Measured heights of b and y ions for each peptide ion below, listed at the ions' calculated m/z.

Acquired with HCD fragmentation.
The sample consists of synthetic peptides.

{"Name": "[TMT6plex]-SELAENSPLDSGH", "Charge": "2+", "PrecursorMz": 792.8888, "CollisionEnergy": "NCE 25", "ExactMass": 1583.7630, "data": [[156.08, 100, "y1"], [213.10, 44, "y2"], [300.13, 67, "y3"], [317.20, 47, "b1"], [415.16, 35, "y4"], [446.24, 21, "b2"], [559.33, 15, "b3"], [570.27, 7, "y11^2"], [625.29, 57, "y6"], [630.37, 23, "b4"], [712.33, 23, "y7"], [759.41, 40, "b5"], [873.45, 31, "b6"], [960.48, 64, "b7"], [1170.62, 21, "b9"], [1285.65, 51, "b10"], [1372.68, 18, "b11"], [1429.70, 63, "b12"]]}

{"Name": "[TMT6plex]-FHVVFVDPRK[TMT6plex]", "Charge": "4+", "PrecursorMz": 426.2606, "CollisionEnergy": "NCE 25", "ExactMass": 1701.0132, "data": [[257.65, 2, "b2^2"], [307.19, 9, "b3^2"], [315.22, 100, "y3^2"], [356.72, 13, "b4^2"], [376.28, 3, "y1"], [430.26, 9, "b5^2"], [479.79, 1, "b6^2"], [495.80, 2, "y6^2"], [514.30, 10, "b2"], [537.30, 17, "b7^2"], [545.33, 3, "y7^2"], [613.37, 7, "b3"], [712.43, 7, "b4"]]}

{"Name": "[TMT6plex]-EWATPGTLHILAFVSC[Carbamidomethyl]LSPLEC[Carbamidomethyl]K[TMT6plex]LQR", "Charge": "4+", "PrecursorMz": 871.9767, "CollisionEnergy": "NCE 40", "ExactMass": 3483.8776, "data": [[175.12, 27, "y1"], [303.18, 5, "y2"], [359.21, 18, "b1"], [416.26, 3, "y3"], [467.28, 5, "y5^2"], [545.29, 22, "b2"], [588.34, 3, "y7^2"], [611.82, 67, "b9^2"], [616.33, 37, "b3"], [636.87, 18, "y8^2"], [668.37, 22, "b10^2"], [680.38, 10, "y9^2"], [717.38, 100, "b4"], [724.91, 12, "b11^2"], [736.93, 5, "y10^2"], [760.43, 17, "b12^2"], [773.52, 5, "y4"], [816.94, 8, "y11^2"], [860.46, 20, "y12^2"], [871.45, 20, "b6"], [883.50, 7, "b14^2"], [909.99, 8, "y13^2"], [933.55, 15, "y5"], [972.50, 60, "b7"], [983.53, 17, "y14^2"], [1019.04, 17, "y15^2"], [1062.59, 13, "y6"], [1075.59, 17, "y16^2"], [1085.58, 85, "b8"], [1175.68, 12, "y7"], [1272.73, 43, "y8"], [1359.76, 32, "y9"], [1472.85, 7, "y10"], [1719.91, 5, "y12"]]}

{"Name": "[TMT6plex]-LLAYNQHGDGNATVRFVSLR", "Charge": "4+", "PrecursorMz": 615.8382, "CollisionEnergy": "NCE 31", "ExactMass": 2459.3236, "data": [[175.12, 12, "y1"], [456.34, 6, "b2"], [510.27, 35, "y14^3"], [527.38, 24, "b3"], [535.30, 12, "b7^2"], [563.81, 6, "b8^2"], [610.35, 29, "y11^2"], [667.86, 12, "y12^2"], [690.44, 18, "b4"], [696.37, 100, "y13^2"], [764.90, 47, "y14^2"], [804.48, 18, "b5"], [828.93, 6, "y15^2"], [932.54, 29, "b6"]]}

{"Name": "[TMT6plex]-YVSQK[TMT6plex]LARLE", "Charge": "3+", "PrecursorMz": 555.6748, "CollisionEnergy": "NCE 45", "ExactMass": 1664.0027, "data": [[148.06, 14, "y1"], [261.14, 12, "y2"], [393.23, 62, "b1"], [417.25, 11, "y3"], [479.82, 4, "y6^2"], [488.28, 13, "y4"], [492.30, 37, "b2"], [532.83, 100, "b5^2"], [543.85, 5, "y7^2"], [579.33, 17, "b3"], [587.36, 13, "y8^2"], [589.37, 37, "b6^2"], [601.37, 16, "y5"], [624.89, 26, "b7^2"], [636.90, 20, "y9^2"], [707.39, 12, "b4"], [958.62, 3, "y6"], [1173.72, 5, "y8"]]}

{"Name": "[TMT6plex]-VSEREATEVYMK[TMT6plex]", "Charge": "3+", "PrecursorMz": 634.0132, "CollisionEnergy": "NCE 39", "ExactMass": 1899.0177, "data": [[329.24, 27, "b1"], [335.69, 4, "y3^2"], [351.21, 20, "b4^2"], [376.28, 89, "y1"], [415.73, 15, "b5^2"], [416.27, 7, "b2"], [501.77, 10, "b7^2"], [507.32, 82, "y2"], [545.31, 25, "b3"], [566.30, 100, "b8^2"], [615.83, 43, "b9^2"], [670.38, 98, "y3"], [678.36, 20, "y9^2"], [697.36, 30, "b10^2"], [762.88, 14, "b11^2"], [769.45, 45, "y4"], [786.40, 22, "y11^2"], [830.46, 4, "b5"], [898.49, 13, "y5"], [999.54, 10, "y6"], [1070.58, 7, "y7"], [1131.58, 14, "b8"]]}

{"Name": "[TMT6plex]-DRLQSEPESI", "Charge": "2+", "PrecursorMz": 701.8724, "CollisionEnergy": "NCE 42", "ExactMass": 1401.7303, "data": [[132.10, 41, "y1"], [219.13, 44, "y2"], [345.20, 54, "b1"], [348.18, 3, "y3"], [415.24, 28, "b5^2"], [445.23, 27, "y4"], [479.76, 100, "b6^2"], [528.29, 79, "b7^2"], [592.81, 67, "b8^2"], [614.38, 13, "b3"], [636.33, 21, "b9^2"], [742.44, 12, "b4"], [829.47, 11, "b5"], [958.52, 36, "b6"], [1058.55, 11, "y9"], [1184.61, 6, "b8"]]}

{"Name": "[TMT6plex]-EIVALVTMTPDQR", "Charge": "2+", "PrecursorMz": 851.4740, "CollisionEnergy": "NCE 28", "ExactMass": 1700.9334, "data": [[175.12, 7, "y1"], [303.18, 100, "y2"], [359.21, 18, "b1"], [472.30, 20, "b2"], [515.26, 8, "y4"], [571.37, 19, "b3"], [616.30, 6, "y5"], [642.40, 15, "b4"], [747.35, 5, "y6"], [755.49, 20, "b5"], [848.39, 13, "y7"], [854.55, 24, "b6"], [947.46, 9, "y8"], [955.60, 10, "b7"], [1060.55, 9, "y9"], [1086.64, 4, "b8"], [1131.58, 16, "y10"], [1187.69, 15, "b9"], [1230.65, 10, "y11"], [1343.74, 10, "y12"], [1399.77, 22, "b11"]]}

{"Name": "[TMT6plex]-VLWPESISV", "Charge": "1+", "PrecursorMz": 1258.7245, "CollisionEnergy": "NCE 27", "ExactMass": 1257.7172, "data": [[329.24, 13, "b1"], [442.32, 38, "b2"], [628.40, 100, "b3"], [631.33, 20, "y6"], [725.45, 2, "b4"], [817.41, 12, "y7"], [854.50, 13, "b5"], [930.49, 3, "y8"], [941.53, 17, "b6"], [1054.61, 27, "b7"], [1141.65, 10, "b8"]]}

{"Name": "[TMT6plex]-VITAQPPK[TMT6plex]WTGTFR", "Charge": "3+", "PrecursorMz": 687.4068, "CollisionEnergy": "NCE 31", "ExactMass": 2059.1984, "data": [[175.12, 25, "y1"], [322.19, 3, "y2"], [329.24, 37, "b1"], [442.32, 22, "b2"], [480.26, 6, "y4"], [543.37, 19, "b3"], [581.30, 5, "y5"], [611.35, 6, "y8^2"], [614.41, 28, "b4"], [647.42, 14, "b8^2"], [659.88, 100, "y9^2"], [723.91, 10, "y10^2"], [740.46, 8, "b9^2"], [742.47, 67, "b5"], [759.42, 9, "y11^2"], [767.38, 10, "y6"], [790.98, 8, "b10^2"], [809.95, 28, "y12^2"], [819.49, 3, "b11^2"], [866.49, 48, "y13^2"], [870.02, 9, "b12^2"], [943.55, 20, "b13^2"], [1124.64, 4, "y7"], [1221.69, 11, "y8"], [1318.75, 36, "y9"], [1446.81, 4, "y10"], [1517.84, 3, "y11"]]}

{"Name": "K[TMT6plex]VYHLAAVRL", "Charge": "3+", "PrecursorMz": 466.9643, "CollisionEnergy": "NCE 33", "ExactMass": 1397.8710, "data": [[132.10, 10, "y1"], [379.23, 44, "b4^2"], [387.27, 6, "y3"], [390.25, 31, "y7^2"], [435.77, 15, "b5^2"], [457.33, 58, "b2"], [458.31, 16, "y4"], [471.29, 5, "b6^2"], [471.78, 8, "y8^2"], [506.81, 4, "b7^2"], [529.35, 96, "y5"], [620.40, 100, "b3"], [634.40, 3, "b9^2"], [642.43, 78, "y6"], [757.46, 2, "b4"], [779.49, 16, "y7"], [942.55, 3, "y8"]]}

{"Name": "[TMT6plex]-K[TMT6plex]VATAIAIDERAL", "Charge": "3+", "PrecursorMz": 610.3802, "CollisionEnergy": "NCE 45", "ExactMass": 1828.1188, "data": [[132.10, 14, "y1"], [203.14, 10, "y2"], [294.22, 28, "b1^2"], [343.75, 25, "b2^2"], [359.24, 31, "y3"], [379.27, 50, "b3^2"], [429.79, 77, "b4^2"], [465.31, 89, "b5^2"], [488.28, 100, "y4"], [521.85, 40, "b6^2"], [557.37, 30, "b7^2"], [587.43, 11, "b1"], [603.31, 9, "y5"], [671.43, 7, "b9^2"], [686.50, 5, "b2"], [716.39, 6, "y6"], [757.53, 4, "b3"], [787.43, 14, "y7"], [858.58, 9, "b4"], [900.51, 4, "y8"], [929.62, 9, "b5"], [971.55, 5, "y9"], [1042.70, 5, "b6"], [1072.60, 3, "y10"], [1143.64, 4, "y11"], [1242.71, 3, "y12"]]}

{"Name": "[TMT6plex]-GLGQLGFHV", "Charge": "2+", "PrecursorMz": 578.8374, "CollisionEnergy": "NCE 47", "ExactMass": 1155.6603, "data": [[255.15, 52, "y2"], [287.19, 25, "b1"], [400.28, 25, "b2"], [402.21, 2, "y3"], [457.30, 41, "b3"], [585.36, 100, "b4"], [698.44, 24, "b5"], [755.46, 37, "b6"], [902.53, 2, "b7"]]}